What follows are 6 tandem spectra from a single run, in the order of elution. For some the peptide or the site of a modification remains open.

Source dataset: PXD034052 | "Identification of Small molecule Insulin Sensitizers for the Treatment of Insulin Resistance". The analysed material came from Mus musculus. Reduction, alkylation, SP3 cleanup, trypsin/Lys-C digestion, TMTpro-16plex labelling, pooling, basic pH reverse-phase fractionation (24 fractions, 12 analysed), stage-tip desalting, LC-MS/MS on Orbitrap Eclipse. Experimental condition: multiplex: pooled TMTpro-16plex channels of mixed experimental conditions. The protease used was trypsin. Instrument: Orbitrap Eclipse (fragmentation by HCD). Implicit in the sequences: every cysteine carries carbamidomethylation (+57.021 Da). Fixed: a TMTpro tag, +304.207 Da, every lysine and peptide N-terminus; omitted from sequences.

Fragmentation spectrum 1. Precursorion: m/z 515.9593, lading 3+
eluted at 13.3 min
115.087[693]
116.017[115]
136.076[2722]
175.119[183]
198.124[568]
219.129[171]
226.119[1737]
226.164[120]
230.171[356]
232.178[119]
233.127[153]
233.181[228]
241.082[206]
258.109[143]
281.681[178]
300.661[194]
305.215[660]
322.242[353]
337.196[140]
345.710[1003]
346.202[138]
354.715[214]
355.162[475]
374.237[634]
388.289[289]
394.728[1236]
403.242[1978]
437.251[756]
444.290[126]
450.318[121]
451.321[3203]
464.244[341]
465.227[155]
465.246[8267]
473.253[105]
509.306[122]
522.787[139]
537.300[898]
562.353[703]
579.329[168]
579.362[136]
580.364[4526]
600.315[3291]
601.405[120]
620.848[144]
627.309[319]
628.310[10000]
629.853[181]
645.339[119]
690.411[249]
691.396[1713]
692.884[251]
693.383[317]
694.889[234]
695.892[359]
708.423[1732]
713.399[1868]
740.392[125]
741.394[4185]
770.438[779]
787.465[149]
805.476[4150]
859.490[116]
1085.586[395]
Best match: CYLPQEK 0.99
Modifications: only the fixed ones | Chemical formula: C57[13C]14H114N12[15N]4O19S | Precursor mass error: +2.8 ppm | Backbone bonds with an ion: 6 of 6 | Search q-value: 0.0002 | Precursor neutral mass: 1544.856 Da
Assigned peaks:
136.076 → imm Y
198.124 → PQ-CO internal
226.119 → PQ internal
226.164 → y1(2+)
258.109 → QE internal
281.681 → y2-H2O(2+)
305.215 → whole tag
345.710 → y3-H2O(2+)
346.202 → y3-NH3(2+)
354.715 → y3(2+)
355.162 → PQE internal
394.728 → y4-NH3(2+)
403.242 → y4(2+)
437.251 → a1
451.321 → y1
465.246 → b1
562.353 → y2-H2O
580.364 → y2
600.315 → a2
628.310 → b2
690.411 → y3-H2O
691.396 → y3-NH3
708.423 → y3
713.399 → a3
741.394 → b3
787.465 → y4-H2O
805.476 → y4

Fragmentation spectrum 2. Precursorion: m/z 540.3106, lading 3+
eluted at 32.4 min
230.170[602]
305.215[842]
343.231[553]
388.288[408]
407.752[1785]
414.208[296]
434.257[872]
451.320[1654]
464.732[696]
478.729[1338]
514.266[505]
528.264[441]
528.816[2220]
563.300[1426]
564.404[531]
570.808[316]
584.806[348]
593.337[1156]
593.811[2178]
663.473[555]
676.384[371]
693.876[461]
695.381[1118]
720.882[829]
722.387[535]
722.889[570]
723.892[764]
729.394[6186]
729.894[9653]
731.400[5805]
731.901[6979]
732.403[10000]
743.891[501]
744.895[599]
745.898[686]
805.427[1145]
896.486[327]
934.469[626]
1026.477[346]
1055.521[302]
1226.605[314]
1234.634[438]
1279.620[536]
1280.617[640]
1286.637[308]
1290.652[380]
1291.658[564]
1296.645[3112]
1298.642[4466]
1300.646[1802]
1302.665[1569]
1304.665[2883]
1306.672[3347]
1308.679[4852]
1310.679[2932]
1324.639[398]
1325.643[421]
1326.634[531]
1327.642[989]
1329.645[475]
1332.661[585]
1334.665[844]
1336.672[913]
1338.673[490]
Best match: EELEEVIK, carrying a sodium ion in place of a proton (+21.982 Da) at an undetermined site 0.40
Precursor neutral mass: 1617.910 Da
Assigned peaks:
305.215 → whole tag
407.752 → y4(2+)
434.257 → b1
451.320 → y1
528.816 → y6(2+)
563.300 → b2
564.404 → y2
593.337 → y7(2+)
663.473 → y3
676.384 → b3
805.427 → b4
1055.521 → b6

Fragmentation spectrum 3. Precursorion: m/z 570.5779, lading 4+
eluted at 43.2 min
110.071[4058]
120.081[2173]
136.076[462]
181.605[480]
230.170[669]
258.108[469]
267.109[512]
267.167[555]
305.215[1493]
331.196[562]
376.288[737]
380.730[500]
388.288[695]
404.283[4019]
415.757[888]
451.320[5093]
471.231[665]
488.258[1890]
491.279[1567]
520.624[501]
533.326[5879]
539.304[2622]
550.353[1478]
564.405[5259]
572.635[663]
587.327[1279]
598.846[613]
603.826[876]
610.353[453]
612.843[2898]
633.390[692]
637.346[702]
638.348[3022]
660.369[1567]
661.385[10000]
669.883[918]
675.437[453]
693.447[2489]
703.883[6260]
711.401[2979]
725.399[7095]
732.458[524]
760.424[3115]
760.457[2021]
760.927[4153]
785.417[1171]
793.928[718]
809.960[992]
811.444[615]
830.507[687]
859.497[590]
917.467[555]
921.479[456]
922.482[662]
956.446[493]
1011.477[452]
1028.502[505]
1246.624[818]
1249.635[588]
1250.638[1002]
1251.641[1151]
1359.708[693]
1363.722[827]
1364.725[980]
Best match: VEQVLSLEPQHELK with a sodium ion in place of a proton (+21.982 Da) (unlocalised) 0.90
Precursor neutral mass: 2278.282 Da
Assigned peaks:
110.071 → imm H
258.108 → EQ internal
267.109 → HE internal
305.215 → whole tag
376.288 → a1
404.283 → b1
415.757 → y4(2+)
451.320 → y1
533.326 → b2
564.405 → y2
603.826 → y7(2+)
633.390 → a3
660.369 → y8(2+)
661.385 → b3
675.437 → y3-H2O
693.447 → y3
703.883 → y9(2+)
732.458 → a4
760.424 → y10(2+)
760.457 → b4
760.927 → y10(2+) isotope
785.417 → b11-NH3(2+)
793.928 → b11(2+)
809.960 → y11(2+)
830.507 → y4

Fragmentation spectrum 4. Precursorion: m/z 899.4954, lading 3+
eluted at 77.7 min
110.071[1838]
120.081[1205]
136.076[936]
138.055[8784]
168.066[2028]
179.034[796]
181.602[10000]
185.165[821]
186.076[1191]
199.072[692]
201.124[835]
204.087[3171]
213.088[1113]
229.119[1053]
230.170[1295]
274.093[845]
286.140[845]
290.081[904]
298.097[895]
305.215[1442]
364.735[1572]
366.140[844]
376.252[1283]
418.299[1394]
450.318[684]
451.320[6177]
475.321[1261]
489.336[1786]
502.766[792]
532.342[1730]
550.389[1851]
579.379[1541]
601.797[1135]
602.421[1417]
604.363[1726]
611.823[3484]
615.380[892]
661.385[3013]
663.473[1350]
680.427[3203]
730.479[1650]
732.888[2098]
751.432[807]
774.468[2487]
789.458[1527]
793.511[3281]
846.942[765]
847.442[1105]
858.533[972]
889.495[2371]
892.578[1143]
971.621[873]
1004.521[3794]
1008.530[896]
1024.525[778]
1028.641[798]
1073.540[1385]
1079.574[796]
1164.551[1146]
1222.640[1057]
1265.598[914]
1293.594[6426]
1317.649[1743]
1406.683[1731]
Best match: LGGT(fo)IDDCELVEGLVLTQK 0.90
Modifications: formylation on T4 | Chemical formula: C105[13C]14H200N24[15N]4O39S | Precursor mass error: +1.6 ppm | Backbone bonds with an ion: 15 of 18 | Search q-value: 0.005 | Precursor neutral mass: 2695.464 Da
Assigned peaks:
286.140 → VEG internal
305.215 → whole tag
418.299 → b1
451.320 → y1
475.321 → b2
532.342 → b3
579.379 → y2
661.385 → b4
680.427 → y3
774.468 → b5
793.511 → y4
889.495 → b6
892.578 → y5
1004.521 → b7
1164.551 → b8
1265.598 → a9
1293.594 → b9
1406.683 → b10

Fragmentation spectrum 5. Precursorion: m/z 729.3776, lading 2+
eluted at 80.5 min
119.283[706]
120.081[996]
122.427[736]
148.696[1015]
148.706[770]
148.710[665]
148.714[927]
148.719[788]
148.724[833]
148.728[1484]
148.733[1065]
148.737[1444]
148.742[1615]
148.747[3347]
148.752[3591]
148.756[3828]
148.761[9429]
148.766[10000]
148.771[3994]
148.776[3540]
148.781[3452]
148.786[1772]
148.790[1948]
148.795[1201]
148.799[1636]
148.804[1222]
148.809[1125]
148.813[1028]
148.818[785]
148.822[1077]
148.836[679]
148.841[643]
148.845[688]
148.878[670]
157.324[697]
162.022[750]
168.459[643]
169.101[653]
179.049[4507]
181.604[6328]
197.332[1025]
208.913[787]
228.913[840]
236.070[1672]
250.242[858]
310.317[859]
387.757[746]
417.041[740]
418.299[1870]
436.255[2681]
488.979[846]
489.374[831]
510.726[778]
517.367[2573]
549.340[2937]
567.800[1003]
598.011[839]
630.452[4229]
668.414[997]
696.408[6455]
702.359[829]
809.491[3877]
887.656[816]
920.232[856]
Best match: MLFLLGADGGC 0.99
Modifications: only the fixed ones | Chemical formula: C58[13C]7H105N13[15N]2O18S2 | Precursor mass error: +1.9 ppm | Backbone bonds with an ion: 6 of 10 | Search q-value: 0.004 | Precursor neutral mass: 1456.741 Da
Assigned peaks:
120.081 → imm F
179.049 → y1
236.070 → y2
436.255 → b1
549.340 → b2
668.414 → a3
696.408 → b3
809.491 → b4

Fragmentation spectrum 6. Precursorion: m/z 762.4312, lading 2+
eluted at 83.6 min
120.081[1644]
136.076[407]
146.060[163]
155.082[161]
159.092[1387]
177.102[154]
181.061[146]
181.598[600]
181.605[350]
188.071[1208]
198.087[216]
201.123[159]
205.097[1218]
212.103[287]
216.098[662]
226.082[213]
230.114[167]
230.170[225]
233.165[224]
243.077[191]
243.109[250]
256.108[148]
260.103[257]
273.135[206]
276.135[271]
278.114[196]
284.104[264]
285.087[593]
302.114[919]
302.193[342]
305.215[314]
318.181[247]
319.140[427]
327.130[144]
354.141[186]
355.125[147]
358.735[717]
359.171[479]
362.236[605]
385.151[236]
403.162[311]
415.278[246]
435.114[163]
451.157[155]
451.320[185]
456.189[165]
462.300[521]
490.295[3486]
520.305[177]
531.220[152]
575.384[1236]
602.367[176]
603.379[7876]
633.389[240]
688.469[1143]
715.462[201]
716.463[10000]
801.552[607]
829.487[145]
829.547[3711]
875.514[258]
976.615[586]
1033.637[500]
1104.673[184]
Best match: GQLLIFGATNW 0.99
Modifications: only the fixed ones | Chemical formula: C66[13C]7H111N15[15N]2O18 | Precursor mass error: +0.7 ppm | Backbone bonds with an ion: 10 of 10 | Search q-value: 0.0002 | Precursor neutral mass: 1522.848 Da
Assigned peaks:
120.081 → imm F
159.092 → imm W
198.087 → TN-H2O internal
205.097 → y1
212.103 → GAT-H2O internal
216.098 → TN internal
230.114 → GAT internal
276.135 → FGA internal
302.114 → y2-NH3
305.215 → whole tag
318.181 → IFG internal
319.140 → y2
362.236 → b1
403.162 → y3-NH3
462.300 → a2
490.295 → b2
531.220 → y5-NH3
575.384 → a3
603.379 → b3
688.469 → a4
716.463 → b4
801.552 → a5
829.547 → b5
976.615 → b6
1033.637 → b7
1104.673 → b8